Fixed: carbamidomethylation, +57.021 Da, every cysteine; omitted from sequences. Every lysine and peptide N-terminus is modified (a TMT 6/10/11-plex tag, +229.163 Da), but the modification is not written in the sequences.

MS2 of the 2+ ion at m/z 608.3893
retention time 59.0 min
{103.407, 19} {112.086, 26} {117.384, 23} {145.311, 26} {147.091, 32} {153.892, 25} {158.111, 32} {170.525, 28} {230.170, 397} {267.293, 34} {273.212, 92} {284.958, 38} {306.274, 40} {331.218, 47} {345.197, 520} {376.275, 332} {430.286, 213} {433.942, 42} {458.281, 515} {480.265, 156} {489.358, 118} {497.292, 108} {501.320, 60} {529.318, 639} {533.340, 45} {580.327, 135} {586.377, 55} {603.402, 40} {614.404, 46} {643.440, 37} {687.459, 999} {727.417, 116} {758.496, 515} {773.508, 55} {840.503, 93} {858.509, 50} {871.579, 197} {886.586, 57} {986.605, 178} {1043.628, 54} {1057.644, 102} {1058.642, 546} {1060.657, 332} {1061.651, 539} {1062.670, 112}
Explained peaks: y4 687.459, b3 529.318, b1 345.197, y5 758.496, b2 458.281, whole tag 230.170, y1 376.275, a2 430.286, y6 871.579, y2 489.358, b5 727.417, b6 840.503, a3 501.320
Rank 1: DIAPTLK 0.95
Modified residues: only the fixed ones; Monoisotopic mass: 1214.7640 Da; Backbone bonds with an ion: 5 of 6; Measured neutral mass: 1214.764 Da
Another precursor seems to contribute: TIVAINK, charge 2, m/z 608.90; its peaks: y3 603.402, b4 614.404, y5 773.508, y6 886.586

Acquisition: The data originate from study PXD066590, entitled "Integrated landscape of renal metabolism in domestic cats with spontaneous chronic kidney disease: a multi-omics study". The sample derives from Felis catus. Recorded for this sample: material: kidney medulla. Digestion: trypsin. MS instrument: Orbitrap Fusion Lumos.